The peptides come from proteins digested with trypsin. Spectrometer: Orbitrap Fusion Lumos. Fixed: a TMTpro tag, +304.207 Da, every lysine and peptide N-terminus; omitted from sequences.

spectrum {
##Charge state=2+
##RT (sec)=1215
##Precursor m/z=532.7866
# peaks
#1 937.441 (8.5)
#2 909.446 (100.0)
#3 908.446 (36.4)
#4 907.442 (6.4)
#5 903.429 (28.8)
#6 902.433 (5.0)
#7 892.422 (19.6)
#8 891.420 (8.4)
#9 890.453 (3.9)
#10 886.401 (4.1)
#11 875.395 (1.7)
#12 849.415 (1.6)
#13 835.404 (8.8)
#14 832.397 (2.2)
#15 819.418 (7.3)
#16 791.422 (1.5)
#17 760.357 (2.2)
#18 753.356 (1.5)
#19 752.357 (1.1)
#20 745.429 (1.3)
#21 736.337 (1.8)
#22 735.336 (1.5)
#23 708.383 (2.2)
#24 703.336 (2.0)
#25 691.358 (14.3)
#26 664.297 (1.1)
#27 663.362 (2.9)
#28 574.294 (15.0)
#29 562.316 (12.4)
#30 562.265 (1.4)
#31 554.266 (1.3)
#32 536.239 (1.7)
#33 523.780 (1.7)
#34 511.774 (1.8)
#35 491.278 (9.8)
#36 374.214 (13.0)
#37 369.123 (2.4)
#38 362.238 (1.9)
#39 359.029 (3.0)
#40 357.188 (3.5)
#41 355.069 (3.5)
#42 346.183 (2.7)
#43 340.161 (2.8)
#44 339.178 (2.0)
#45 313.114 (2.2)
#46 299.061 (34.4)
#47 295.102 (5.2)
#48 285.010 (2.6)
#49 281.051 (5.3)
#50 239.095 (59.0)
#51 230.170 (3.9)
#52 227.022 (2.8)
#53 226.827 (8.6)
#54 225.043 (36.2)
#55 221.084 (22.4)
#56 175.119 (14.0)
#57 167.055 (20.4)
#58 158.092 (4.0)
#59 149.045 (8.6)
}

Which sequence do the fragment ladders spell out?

The precursor's neutral mass is 1063.559 Da, given m/z 532.7866 and charge 2+.

y series, C-terminal end first, starting from the mass of water plus a proton (19.018):
y1 175.119: +156.101 = R
y3 374.214: +199.095 = a gap, perhaps A + Q
y5 574.294: +200.080 = a gap, perhaps A + E, or C + P
y6 703.336: +129.042 = E
From the last y ion up to MH+: 361.23 = G with the terminal +304.21

b ladder (N-terminus first), start = proton (1.007):
b1 362.238: +361.231 = G with the terminal +304.21
b2 491.278: +129.040 = E
b3 562.316: +71.038 = A
b4 691.358: +129.042 = E
b5 819.418: +128.060 = Q
b6 890.453: +71.035 = A
Remaining mass between the last b ion and MH+ - H2O: 156.10 = R

The match is GEAEQAR (calculated mass 1063.558 Da).

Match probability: 98%
What each peak is:
- y1, 175.119
- y3, 374.214
- y5, 574.294
- y6, 703.336
- b1, 362.238
- b2, 491.278
- b3, 562.316
- b4, 691.358
- b5, 819.418
- b6, 890.453
- y1-NH3, 158.092
- y3-NH3, 357.188
- a4, 663.362
- a5, 791.422
- precursor-H2O^2+, 523.780